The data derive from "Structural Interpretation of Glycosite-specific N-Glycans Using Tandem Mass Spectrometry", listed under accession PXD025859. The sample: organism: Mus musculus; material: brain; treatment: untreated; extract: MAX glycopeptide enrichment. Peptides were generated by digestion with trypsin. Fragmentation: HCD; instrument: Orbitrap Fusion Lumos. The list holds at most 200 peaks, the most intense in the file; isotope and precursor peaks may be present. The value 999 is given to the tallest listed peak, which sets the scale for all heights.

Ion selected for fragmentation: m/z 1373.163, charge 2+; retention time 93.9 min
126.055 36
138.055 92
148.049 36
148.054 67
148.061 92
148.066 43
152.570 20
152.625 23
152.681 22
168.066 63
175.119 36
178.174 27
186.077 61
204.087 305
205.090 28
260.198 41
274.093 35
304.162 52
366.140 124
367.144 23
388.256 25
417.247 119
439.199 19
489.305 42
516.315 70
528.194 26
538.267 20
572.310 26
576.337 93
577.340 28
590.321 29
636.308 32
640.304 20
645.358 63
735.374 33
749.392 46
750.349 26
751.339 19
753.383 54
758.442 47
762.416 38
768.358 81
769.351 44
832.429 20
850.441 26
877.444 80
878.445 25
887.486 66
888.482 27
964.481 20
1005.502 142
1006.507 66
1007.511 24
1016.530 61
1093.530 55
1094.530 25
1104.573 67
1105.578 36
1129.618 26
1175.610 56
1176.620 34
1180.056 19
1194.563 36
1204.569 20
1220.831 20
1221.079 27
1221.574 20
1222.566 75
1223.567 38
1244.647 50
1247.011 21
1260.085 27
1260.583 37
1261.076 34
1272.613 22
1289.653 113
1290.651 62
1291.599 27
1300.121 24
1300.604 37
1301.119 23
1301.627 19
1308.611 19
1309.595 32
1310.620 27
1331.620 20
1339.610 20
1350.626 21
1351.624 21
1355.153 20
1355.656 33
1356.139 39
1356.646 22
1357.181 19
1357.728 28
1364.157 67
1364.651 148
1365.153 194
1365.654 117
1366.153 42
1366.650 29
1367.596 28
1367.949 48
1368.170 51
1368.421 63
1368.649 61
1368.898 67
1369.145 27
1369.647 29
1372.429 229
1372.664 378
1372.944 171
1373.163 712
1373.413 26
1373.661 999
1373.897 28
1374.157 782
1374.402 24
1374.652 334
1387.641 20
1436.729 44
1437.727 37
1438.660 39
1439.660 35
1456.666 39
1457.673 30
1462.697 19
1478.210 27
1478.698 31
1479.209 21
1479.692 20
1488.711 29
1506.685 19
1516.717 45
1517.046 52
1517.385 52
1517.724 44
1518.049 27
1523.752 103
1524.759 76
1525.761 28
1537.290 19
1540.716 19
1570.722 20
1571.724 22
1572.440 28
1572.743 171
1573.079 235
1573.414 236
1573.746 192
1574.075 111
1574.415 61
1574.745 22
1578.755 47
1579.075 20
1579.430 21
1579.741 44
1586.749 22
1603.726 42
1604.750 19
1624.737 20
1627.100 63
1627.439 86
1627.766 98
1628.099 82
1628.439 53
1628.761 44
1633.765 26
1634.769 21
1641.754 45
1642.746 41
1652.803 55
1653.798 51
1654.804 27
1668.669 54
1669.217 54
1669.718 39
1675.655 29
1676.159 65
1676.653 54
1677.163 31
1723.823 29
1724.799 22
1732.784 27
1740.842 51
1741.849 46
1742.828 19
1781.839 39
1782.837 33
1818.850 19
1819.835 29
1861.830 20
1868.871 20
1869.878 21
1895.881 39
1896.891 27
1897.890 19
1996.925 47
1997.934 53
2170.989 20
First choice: ILMYDITNEESFNAVQDWSTQIK
Est. probability: 99%
Modified residues: none | Chemical formula: C122H185N29O41S | Calculated mass: 2744.3003 Da | Intensity explained: 47% | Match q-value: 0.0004 | Order not shown by the fragments: Y4-D5, I22-K23
Identified fragments: {"260.20": "y(2)", "388.26": "y(3)", "489.31": "y(4)", "576.34": "y(5)", "762.42": "y(6)", "877.44": "y(7)", "1005.50": "y(8)", "1104.57": "y(9)", "1175.61": "y(10)", "1289.65": "y(11)", "1436.73": "y(12)", "1523.75": "y(13)", "1652.80": "y(14)", "1781.84": "y(15)", "1895.88": "y(16)", "1996.93": "y(17)", "1194.56": "y(20)²⁺", "1260.09": "y(21)²⁺", "636.31": "b(5)", "749.39": "b(6)", "850.44": "b(7)", "964.48": "b(8)", "1093.53": "b(9)", "1222.57": "b(10)", "1309.60": "b(11)", "1456.67": "b(12)", "1570.72": "b(13)", "1641.75": "b(14)", "1868.87": "b(16)", "753.38": "y(13)-H2O²⁺", "832.43": "b(7)-H2O", "1204.57": "b(10)-H2O", "1291.60": "b(11)-H2O", "1438.66": "b(12)-H2O", "1624.74": "b(14)-NH3", "1364.16": "parent-H2O²⁺", "1364.65": "parent-NH3²⁺", "1373.16": "parent²⁺", "577.34": "y(5) 13C", "878.45": "y(7) 13C", "1006.51": "y(8) 13C", "1007.51": "y(8) 13C2", "1094.53": "b(9) 13C", "1105.58": "y(9) 13C", "1176.62": "y(10) 13C", "1223.57": "b(10) 13C", "1260.58": "y(21)²⁺ 13C", "1261.08": "y(21)²⁺ 13C2", "1290.65": "y(11) 13C", "1365.15": "parent-NH3²⁺ 13C", "1365.65": "parent-NH3²⁺ 13C2", "1366.15": "parent-NH3²⁺ 13C3", "1373.66": "parent²⁺ 13C", "1374.16": "parent²⁺ 13C2", "1374.65": "parent²⁺ 13C3", "1437.73": "y(12) 13C", "1439.66": "b(12)-H2O 13C", "1457.67": "b(12) 13C", "1524.76": "y(13) 13C", "1525.76": "y(13) 13C2", "1571.72": "b(13) 13C", "1642.75": "b(14) 13C", "1653.80": "y(14) 13C", "1654.80": "y(14) 13C2", "1782.84": "y(15) 13C", "1869.88": "b(16) 13C", "1896.89": "y(16) 13C", "1897.89": "y(16) 13C2", "1997.93": "y(17) 13C"}